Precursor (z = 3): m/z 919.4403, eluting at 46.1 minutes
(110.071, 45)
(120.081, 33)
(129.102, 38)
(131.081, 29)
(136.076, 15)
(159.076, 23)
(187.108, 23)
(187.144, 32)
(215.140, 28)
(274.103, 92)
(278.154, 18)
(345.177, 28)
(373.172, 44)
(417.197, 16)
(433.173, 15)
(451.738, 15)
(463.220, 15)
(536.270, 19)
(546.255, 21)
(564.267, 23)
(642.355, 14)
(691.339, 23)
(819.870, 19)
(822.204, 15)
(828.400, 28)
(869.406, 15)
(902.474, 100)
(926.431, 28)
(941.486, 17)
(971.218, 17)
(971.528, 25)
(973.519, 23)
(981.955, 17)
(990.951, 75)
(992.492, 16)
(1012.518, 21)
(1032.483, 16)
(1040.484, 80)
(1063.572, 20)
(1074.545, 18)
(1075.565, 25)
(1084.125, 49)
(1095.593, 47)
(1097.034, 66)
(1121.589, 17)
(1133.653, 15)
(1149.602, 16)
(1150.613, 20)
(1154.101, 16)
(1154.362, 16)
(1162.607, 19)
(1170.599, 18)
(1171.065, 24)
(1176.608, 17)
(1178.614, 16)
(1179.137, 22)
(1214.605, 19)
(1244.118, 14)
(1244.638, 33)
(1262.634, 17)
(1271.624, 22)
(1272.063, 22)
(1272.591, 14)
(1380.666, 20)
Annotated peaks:
mz,ion
278.154,y2+
691.339,y6+
828.400,y7+
941.486,y8+
1012.518,y9+
1149.602,y10+
1380.666,y13+
819.870,y15++
869.406,y16++
926.431,y17++
990.951,y18++
1040.484,y19++
1097.034,y20++
215.140,b2+
417.197,b4+
564.267,b5+
129.102,y1-H2O+
981.955,y18-H2O++
546.255,b5-H2O+
187.144,a2+
536.270,a5+
463.220,internal-DSFL
110.071,imm. H
120.081,imm. F
1150.613,y10+ M+1
Sequence: LTDSFLVENVEEGCAHAIHNAEVMK (50%); or LTDSFLVENVEEGCAHALHNAEVMK (50%)
Observed mass: 2755.299 Da

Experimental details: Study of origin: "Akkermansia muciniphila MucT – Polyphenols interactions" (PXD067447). Sample organism: Akkermansia muciniphila ATCC BAA-835. Experimental condition: strain: MucT (ATCC BAA-835); material: cells; medium: basal medium; treatment: vehicle control; time: 21 h. Digested with trypsin. Acquisition: HCD on Orbitrap Exploris 480.